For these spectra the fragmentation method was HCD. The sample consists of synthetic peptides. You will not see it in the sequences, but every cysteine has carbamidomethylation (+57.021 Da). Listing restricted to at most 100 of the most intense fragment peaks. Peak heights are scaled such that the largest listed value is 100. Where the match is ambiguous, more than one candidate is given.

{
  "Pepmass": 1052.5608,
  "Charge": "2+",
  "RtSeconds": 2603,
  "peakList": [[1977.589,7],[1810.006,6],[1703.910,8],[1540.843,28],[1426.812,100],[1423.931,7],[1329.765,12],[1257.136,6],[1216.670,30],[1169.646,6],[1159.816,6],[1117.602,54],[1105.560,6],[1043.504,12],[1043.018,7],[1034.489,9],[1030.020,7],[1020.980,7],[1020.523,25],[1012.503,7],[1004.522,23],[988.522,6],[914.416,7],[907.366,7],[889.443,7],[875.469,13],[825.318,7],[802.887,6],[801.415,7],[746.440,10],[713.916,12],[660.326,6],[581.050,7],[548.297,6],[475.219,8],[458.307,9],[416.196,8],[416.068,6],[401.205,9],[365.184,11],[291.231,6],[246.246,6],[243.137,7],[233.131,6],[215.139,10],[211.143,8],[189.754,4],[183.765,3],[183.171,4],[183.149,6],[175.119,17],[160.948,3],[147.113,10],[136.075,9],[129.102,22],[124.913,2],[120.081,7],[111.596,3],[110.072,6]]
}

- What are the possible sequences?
  * ELASYNPIVLEECKALVR: 99%

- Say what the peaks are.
  y12 1426.812 | y9 1117.602 | y10 1216.670 | y13 1540.843 | y8 1004.522 | y1 175.119 | y7 875.469 | y12^2+ 713.916 | y11 1329.765 | y6 746.440 | a2 215.139 | y4 458.307 | immonium Y 136.075 | b4 401.205 | y14 1703.910 | PI internal 211.143 | b2 243.137 | PI-CO internal 183.149

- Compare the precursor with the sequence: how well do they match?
  Compared with the calculated m/z (1052.5590), the error amounts to +1.7 ppm.

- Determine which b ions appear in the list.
  b2 and b4.

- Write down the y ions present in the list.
  y1, y4, y6, y7, y8, y9, y10, y11, y12, y13 and y14.

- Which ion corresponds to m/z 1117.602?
  You are looking at y9 at m/z 1117.602, which corresponds to the last 9 residues (LEECKALVR), charge 1+.